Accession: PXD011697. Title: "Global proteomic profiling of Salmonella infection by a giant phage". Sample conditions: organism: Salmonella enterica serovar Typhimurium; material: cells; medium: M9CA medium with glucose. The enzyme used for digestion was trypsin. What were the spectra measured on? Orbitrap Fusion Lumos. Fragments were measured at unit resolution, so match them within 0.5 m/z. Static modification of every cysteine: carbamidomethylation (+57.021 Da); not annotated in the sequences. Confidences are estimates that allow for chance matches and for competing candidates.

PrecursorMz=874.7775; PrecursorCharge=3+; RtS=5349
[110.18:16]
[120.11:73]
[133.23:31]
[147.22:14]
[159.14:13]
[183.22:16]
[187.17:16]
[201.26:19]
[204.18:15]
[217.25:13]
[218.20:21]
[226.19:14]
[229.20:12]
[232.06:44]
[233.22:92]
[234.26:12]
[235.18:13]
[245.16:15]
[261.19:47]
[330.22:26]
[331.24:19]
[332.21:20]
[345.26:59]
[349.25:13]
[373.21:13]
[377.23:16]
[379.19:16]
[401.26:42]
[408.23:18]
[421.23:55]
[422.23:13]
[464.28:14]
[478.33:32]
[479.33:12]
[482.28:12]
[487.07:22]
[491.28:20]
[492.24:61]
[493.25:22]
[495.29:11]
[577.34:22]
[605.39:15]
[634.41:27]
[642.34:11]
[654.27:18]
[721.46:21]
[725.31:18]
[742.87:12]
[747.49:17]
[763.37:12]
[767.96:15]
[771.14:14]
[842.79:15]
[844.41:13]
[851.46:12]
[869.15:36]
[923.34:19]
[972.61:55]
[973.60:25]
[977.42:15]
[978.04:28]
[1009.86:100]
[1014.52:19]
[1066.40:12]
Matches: {"FLCAIPAAHNYAM[Oxidation]SSPGALGVFLAK": "very strong, 99%"}
PTMs: oxidation on M13; Calculated mass: 2621.3134 Da; Bond coverage: 13 of 24; Measured neutral mass: 2621.311 Da
Peak assignments: 1009.86 y20(2+), 233.22 a2, 120.11 Imm-F, 492.24 b4, 972.61 y10, 421.23 b3, 261.19 b2, 869.15 precursor-H2O(3+), 478.33 y4, 634.41 y6, 973.60 y10+i, 493.25 b4+i, 577.34 y5 or a5, 487.07 y10(2+), 218.20 y2, 491.28 b9(2+), 331.24 y3, 1014.52 b20-H2O(2+), 747.49 y7, 110.18 Imm-H, 605.39 b5, 147.22 y1, 464.28 a4, 422.23 b3+i, 844.41 b8, 1066.40 y21(2+), 479.33 y4+i